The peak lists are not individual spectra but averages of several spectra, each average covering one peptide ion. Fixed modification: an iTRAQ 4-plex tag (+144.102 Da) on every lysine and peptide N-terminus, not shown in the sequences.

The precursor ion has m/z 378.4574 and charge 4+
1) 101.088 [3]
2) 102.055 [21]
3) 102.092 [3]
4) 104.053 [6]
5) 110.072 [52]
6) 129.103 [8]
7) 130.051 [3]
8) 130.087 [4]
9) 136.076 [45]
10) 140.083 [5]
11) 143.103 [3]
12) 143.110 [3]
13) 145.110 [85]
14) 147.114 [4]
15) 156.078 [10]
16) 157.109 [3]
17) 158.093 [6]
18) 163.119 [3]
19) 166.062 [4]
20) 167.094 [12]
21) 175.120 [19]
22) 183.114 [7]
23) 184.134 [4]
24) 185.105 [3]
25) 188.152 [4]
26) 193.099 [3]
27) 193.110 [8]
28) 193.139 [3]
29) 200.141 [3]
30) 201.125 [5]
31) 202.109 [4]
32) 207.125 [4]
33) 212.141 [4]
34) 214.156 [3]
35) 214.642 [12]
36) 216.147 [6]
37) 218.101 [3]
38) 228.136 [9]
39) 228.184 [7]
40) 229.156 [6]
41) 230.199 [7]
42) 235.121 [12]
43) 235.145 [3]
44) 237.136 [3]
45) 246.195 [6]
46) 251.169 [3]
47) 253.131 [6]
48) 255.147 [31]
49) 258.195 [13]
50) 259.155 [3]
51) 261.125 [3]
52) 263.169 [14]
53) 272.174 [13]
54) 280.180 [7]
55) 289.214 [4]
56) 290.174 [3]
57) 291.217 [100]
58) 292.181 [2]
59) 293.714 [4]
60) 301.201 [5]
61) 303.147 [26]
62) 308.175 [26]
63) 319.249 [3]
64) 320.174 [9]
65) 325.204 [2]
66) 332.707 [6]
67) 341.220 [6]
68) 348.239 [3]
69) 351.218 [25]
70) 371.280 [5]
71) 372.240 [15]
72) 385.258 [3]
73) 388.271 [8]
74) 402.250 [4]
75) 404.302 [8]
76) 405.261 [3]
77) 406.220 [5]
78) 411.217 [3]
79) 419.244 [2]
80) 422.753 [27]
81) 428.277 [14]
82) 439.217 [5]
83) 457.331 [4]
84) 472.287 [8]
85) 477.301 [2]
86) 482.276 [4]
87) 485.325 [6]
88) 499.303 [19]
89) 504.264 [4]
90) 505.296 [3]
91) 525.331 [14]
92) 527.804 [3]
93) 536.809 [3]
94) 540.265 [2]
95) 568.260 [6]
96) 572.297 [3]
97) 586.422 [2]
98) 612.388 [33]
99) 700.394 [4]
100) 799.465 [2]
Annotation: 102.055 immonium E | 104.053 immonium M | 110.072 immonium H | 136.076 immonium Y | 145.110 whole tag | 214.642 y2²⁺ | 263.169 y3²⁺ | 280.180 a1 | 291.217 y1 | 308.175 b1 | 332.707 y4-NH3²⁺ | 341.220 y4²⁺ | 419.244 int(VYR) | 422.753 y5²⁺ | 428.277 y2 | 439.217 b2 | 472.287 y6²⁺ | 525.331 y3 | 527.804 y7-H2O²⁺ | 536.809 y7²⁺ | 540.265 a3 | 568.260 b3
Matches:
#1 YMEVYRPHK | almost certain, 99%
Chemical formula: C64[13C]6H107N17[15N]2O16S; Matched intensity: 48%; Bond coverage: 8 of 8; Residues the ladder does not order: none

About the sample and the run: The sample analysed here came from Plasmodium falciparum. Fragment ions were generated by HCD.